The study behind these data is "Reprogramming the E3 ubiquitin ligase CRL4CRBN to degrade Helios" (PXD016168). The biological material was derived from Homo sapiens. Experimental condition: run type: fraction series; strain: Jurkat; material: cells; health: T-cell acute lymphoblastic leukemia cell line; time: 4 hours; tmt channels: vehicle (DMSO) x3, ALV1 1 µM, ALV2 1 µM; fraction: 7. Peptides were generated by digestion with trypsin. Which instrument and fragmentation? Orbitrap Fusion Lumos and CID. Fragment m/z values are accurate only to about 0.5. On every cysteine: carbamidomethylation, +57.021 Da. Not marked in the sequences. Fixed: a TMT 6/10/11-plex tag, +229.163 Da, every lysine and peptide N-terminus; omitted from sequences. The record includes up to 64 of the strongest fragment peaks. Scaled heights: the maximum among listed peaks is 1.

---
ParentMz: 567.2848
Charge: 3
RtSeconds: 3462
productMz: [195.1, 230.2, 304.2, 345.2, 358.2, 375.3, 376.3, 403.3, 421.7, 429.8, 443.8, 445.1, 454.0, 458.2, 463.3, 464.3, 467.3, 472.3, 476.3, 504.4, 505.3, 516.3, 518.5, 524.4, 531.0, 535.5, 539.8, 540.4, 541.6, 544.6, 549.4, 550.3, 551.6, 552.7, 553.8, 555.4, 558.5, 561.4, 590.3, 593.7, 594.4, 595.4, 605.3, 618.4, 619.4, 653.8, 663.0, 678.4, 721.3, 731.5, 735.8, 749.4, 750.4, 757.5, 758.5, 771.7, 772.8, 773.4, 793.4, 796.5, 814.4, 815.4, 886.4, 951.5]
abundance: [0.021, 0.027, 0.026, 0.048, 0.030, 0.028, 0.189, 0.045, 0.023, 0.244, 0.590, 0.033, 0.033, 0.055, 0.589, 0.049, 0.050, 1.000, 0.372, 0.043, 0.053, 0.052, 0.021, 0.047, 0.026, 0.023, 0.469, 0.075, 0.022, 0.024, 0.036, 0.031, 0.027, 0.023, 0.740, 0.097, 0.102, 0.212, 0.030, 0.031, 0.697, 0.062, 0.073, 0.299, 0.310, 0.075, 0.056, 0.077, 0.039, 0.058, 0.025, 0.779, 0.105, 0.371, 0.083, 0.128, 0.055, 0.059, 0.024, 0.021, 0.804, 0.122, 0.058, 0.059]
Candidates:
  DCIMHGYMSK [confident]
Molecular formula: C67[13C]8H120N16[15N]2O20S3
Calculated monoisotopic mass: 1698.8297 Da
Explained intensity: 77%
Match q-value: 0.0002
Protein match: Beta-adrenergic receptor kinase 1 (GRK2, P25098)
Protein positions: 558-567
Taxon: Homo sapiens
Peak assignments: b1 at 345.2 | y1 at 376.3 | b5^2 at 443.8 | y2 at 463.3 | y2+i at 464.3 | b6^2 at 472.3 | y6^2 at 476.3 | b2 at 505.3 | b7^2 at 553.8 | precursor-H2O^3 at 561.4 | a3 at 590.3 | y3 at 594.4 | y3+i at 595.4 | b3 at 618.4 | b8^2 at 619.4 | b9^2 at 663.0 | y9^2 at 678.4 | b4 at 749.4 | b4+i at 750.4 | y4 at 757.5 | y4+i at 758.5 | y5-H2O at 796.5 | y5 at 814.4 | y5+i at 815.4 | b5 at 886.4 | y6 at 951.5